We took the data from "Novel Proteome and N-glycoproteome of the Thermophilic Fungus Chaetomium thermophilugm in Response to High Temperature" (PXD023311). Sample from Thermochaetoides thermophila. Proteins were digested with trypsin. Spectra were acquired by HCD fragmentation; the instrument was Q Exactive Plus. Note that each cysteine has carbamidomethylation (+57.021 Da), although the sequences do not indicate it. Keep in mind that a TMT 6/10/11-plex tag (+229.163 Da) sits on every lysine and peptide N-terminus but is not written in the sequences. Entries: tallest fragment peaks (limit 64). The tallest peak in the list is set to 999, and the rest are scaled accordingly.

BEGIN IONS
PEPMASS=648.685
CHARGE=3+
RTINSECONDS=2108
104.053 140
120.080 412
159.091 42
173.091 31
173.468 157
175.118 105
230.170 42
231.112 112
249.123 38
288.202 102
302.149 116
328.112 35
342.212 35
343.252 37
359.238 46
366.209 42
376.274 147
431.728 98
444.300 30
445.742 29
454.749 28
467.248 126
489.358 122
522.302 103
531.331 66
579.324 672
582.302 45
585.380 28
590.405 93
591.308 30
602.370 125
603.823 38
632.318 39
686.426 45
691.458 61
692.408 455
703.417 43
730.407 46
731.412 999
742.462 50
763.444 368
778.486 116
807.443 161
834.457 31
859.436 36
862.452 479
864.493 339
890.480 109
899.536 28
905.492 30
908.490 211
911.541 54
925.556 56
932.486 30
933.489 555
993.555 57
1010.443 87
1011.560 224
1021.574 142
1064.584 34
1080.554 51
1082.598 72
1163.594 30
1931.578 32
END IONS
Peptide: LTSAEMAFTALGYAIR
Assignment confidence: 0.99
PTMs: only the fixed ones | Formula: C85[13C]4H143N20[15N]O25S | Theoretical neutral mass: 1943.0389 Da | Intensity explained: 70% | Bond coverage: 15 of 15 | Source protein: asparaginase (CTHT_0061320, G0SFA1) | Position in protein: 405-420 | Protein's organism: Chaetomium thermophilum | Neutral mass: 1943.033 Da
Identified fragments: 731.412 = b5+, 579.324 = y5+, 933.489 = b7+, 862.452 = b6+, 692.408 = y6+, 120.080 = imm(F), 763.444 = y7+, 864.493 = y8+, 1011.560 = y9+, 104.053 = imm(M), 602.370 = b4+, 231.112 = int FT-H2O, 175.118 = y1+, 522.302 = y4+, 288.202 = y2+, 1082.598 = y10+, 531.331 = b3+, 993.555 = y9-H2O+, 1080.554 = b8+, 359.238 = y3+, 703.417 = a5+, 230.170 = intact tag, 249.123 = int FT, 343.252 = b1+, 342.212 = y3-NH3+, 1064.584 = y10-H2O+, 173.091 = int TA, 834.457 = a6+, 444.300 = b2+, 1163.594 = b9-H2O+, 905.492 = a7+
Probably co-isolated: LIETPGAVPDDVWLQVLSPCR, 4+, precursor 649.35. Ions: 585.380 = b3+, 632.318 = y5+, 686.426 = b4+, 911.541 = b7+